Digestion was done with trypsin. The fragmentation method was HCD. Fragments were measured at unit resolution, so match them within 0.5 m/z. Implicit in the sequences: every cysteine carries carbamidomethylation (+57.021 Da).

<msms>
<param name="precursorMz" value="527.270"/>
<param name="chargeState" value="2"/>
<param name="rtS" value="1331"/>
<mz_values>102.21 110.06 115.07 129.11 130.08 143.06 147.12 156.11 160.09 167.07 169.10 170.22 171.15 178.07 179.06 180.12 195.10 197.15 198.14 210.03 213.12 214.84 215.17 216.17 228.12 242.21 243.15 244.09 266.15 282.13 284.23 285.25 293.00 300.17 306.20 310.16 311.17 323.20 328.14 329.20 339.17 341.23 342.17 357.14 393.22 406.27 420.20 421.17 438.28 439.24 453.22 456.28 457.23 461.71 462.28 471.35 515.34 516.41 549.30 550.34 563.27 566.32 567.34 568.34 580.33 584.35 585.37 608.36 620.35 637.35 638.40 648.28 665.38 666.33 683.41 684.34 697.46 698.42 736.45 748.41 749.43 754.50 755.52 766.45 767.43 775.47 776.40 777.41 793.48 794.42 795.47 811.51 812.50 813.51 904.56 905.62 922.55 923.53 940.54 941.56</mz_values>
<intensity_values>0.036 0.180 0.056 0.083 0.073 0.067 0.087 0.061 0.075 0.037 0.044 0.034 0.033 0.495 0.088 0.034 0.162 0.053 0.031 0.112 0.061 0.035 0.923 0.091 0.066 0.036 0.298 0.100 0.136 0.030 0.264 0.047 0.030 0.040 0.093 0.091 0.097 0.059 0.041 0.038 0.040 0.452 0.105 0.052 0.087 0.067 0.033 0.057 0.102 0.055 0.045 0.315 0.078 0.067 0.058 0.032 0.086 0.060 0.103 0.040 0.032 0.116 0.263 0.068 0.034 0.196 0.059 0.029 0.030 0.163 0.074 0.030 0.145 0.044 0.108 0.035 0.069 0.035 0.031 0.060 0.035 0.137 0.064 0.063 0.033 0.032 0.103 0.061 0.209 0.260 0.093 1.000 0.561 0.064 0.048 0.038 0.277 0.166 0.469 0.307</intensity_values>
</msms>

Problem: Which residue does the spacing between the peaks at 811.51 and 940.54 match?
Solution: Subtraction gives 129.03, which matches the residue mass of glutamate (E) (129.04).

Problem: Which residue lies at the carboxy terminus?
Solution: Lysine (K)

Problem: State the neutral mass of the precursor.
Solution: Neutral mass = 2 × (m/z − 1.00728) = 1052.525 Da.

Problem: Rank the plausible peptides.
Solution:
* IEGGLQDGHK: 99%

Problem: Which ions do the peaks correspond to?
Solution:
147.12 → y1
284.23 → y2
341.23 → y3
456.28 → y4
584.35 → y5
697.46 → y6
754.50 → y7
811.51 → y8
940.54 → y9
243.15 → b2
300.17 → b3
357.14 → b4
129.11 → y1-H2O
266.15 → y2-H2O
323.20 → y3-H2O
438.28 → y4-H2O
566.32 → y5-H2O
567.34 → y5-NH3
736.45 → y7-H2O
793.48 → y8-H2O
794.42 → y8-NH3
282.13 → b3-H2O
339.17 → b4-H2O
580.33 → b6-H2O
215.17 → a2
110.06 → imm. H
457.23 → y4 13C
568.34 → y5-NH3 13C
585.37 → y5 13C
698.42 → y6 13C
755.52 → y7 13C
795.47 → y8-NH3 13C
812.50 → y8 13C
941.56 → y9 13C

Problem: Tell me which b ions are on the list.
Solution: b2, b3 and b4.